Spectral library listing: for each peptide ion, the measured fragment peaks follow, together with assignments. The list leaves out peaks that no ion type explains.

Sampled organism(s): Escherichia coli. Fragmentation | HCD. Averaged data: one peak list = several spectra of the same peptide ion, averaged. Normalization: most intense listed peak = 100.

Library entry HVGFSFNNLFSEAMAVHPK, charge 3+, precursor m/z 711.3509
102.05 ; intensité 6 "E immonium"
110.07 ; intensité 56 "H immonium"
120.08 ; intensité 100 "F immonium"
129.10 ; intensité 13 "y1-18"
130.09 ; intensité 6 "y1-17"
147.11 ; intensité 11 "y1"
189.09 ; intensité 4 "int SE-28"
209.14 ; intensité 26 "a2"
217.08 ; intensité 7 "int SE"
226.16 ; intensité 6 "y2-18"
229.09 ; intensité 6 "int NN"
235.12 ; intensité 9 "int HP"
237.13 ; intensité 26 "b2"
244.17 ; intensité 34 "y2"
262.12 ; intensité 4 "int FN"
274.12 ; intensité 6 "int AMA"
288.12 ; intensité 7 "int SEA"
294.16 ; intensité 4 "b3"
308.17 ; intensité 8 "int AVH"
363.21 ; intensité 9 "y3-18"
381.22 ; intensité 23 "y3"
413.23 ; intensité 5 "a4"
441.23 ; intensité 10 "b4"
443.70 ; intensité 4 "b8-17(2+)"
452.21 ; intensité 7 "b8(2+)"
480.29 ; intensité 5 "y4"
510.25 ; intensité 18 "b5-18"
528.26 ; intensité 21 "b5"
551.33 ; intensité 8 "y5"
647.33 ; intensité 6 "a6"
657.32 ; intensité 6 "b6-18"
675.33 ; intensité 14 "b6"
682.37 ; intensité 8 "y6"
753.41 ; intensité 9 "y7"
789.37 ; intensité 26 "b7"
875.42 ; intensité 7 "a8"
882.45 ; intensité 5 "y8"
886.39 ; intensité 7 "b8-17"
903.41 ; intensité 36 "b8"
969.48 ; intensité 14 "y9"
988.50 ; intensité 5 "a9"
1016.50 ; intensité 10 "b9"
1116.55 ; intensité 8 "y10"
Match probability: 0.99

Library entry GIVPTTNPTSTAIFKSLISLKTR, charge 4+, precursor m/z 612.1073
169.13 ; intensité 20 "int VP-28"
171.11 ; intensité 100 "b2"
175.12 ; intensité 11 "y1"
181.10 ; intensité 10 "int PT-18"
197.13 ; intensité 24 "int VP"
199.11 ; intensité 27 "int PT"
216.10 ; intensité 8 "int TN"
270.18 ; intensité 22 "b3"
276.17 ; intensité 14 "y2"
404.26 ; intensité 8 "y3"
517.35 ; intensité 6 "y4"
523.34 ; intensité 9 "y9(2+)"
544.81 ; intensité 10 "y20(4+)"
545.06 ; intensité 12 "y20(4+) iso1"
571.31 ; intensité 5 "int PTSTAI"
588.35 ; intensité 12 "y16(3+)"
596.88 ; intensité 11 "y10(2+)"
604.38 ; intensité 27 "y5"
653.42 ; intensité 7 "y11(2+)"
688.94 ; intensité 8 "y12(2+)"
717.46 ; intensité 22 "y6"
726.08 ; intensité 20 "y20(3+)"
739.46 ; intensité 7 "y13(2+)"
782.97 ; intensité 17 "y14(2+)"
830.55 ; intensité 10 "y7"
833.50 ; intensité 8 "y15(2+)"
882.02 ; intensité 50 "y16(2+)"
917.58 ; intensité 38 "y8"
939.05 ; intensité 12 "y17(2+)"
989.57 ; intensité 17 "y18(2+)"
1040.10 ; intensité 9 "y19(2+)"
1045.68 ; intensité 13 "y9"
1192.74 ; intensité 16 "y10"
1305.82 ; intensité 5 "y11"
Match probability: 0.99